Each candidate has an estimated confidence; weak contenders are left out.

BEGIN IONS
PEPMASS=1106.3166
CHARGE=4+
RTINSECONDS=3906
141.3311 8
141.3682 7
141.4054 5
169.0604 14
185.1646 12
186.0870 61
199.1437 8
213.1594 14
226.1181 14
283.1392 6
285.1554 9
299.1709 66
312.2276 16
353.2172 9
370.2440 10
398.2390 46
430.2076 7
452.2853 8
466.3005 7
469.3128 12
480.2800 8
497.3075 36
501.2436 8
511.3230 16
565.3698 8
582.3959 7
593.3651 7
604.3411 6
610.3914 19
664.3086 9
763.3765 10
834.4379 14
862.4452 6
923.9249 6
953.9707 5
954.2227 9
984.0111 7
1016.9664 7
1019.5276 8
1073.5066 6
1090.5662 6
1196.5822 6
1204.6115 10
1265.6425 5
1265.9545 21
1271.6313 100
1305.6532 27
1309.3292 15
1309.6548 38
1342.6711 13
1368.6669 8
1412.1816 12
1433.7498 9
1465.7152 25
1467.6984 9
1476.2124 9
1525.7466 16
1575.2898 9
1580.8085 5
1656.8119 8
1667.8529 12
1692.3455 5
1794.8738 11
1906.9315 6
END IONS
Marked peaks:
604.3411  y6
1019.5276  y10
1090.5662  y11
1204.6115  y12
1305.6532  y13
1433.7498  y14
1580.8085  y15
1667.8529  y16
984.0111  y18^2
1368.6669  y24^2
1412.1816  y25^2
1476.2124  y26^2
1525.7466  y27^2
1575.2898  y28^2
1656.8119  y29^2
1692.3455  y30^2
1196.5822  y32^3
1906.9315  y34^2
1271.6313  y34^3
1309.3292  y35^3
186.0870  b2
299.1709  b3
398.2390  b4
497.3075  b5
610.3914  b6
1467.6984  y26-NH3^2
169.0604  b2-NH3
480.2800  b5-NH3
593.3651  b6-NH3
370.2440  a4
469.3128  a5
582.3959  a6
185.1646  int(LV-CO)
199.1437  int(VV)
213.1594  int(LV)
226.1181  int(PQ)
283.1392  int(PQG)
312.2276  int(LVV)
430.2076  int(PQGF)
501.2436  int(PQGFA)
664.3086  int(PQGFAY)
1309.6548  y35^3 13C
Candidate: GQLVVIPQGFAYVVQSHQNNFEWISFKTNANAMVSTLAGR
Estimated confidence: 99%
Formula: C200H305N55O57S; Precursor error: -0.1 ppm; Explained intensity: 77%

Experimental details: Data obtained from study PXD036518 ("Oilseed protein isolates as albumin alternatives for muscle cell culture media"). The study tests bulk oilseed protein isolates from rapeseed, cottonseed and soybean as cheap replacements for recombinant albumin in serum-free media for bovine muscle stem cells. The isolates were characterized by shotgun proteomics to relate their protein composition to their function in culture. Sample conditions: organism: Brassica napus; material: rapeseed protein isolate; extract: alkaline extraction, acid precipitation, soluble at pH 7.2, ultrafiltration 3 kDa. Digested with trypsin. Mass spectrometer: Orbitrap Exploris 480. Fragmentation method: HCD.